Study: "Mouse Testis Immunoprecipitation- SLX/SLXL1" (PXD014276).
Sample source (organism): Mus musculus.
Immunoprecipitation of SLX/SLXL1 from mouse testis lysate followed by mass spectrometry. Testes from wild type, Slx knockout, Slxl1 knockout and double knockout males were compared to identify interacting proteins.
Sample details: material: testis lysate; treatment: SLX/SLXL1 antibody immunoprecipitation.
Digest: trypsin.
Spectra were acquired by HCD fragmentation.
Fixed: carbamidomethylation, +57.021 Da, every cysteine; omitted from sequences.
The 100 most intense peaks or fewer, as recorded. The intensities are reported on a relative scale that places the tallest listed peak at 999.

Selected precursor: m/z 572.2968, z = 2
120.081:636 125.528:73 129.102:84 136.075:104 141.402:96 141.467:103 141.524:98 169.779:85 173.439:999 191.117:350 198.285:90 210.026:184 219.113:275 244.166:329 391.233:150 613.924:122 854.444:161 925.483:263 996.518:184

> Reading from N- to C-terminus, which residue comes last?
K = lysine.

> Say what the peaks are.
120.081  imm. F
191.117  a2
244.166  y2
219.113  b2
925.483  y9
996.518  y10
854.444  y8
391.233  y3
129.102  y1-H2O

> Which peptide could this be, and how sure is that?
  FAASAGTFFPK (confidence 99%)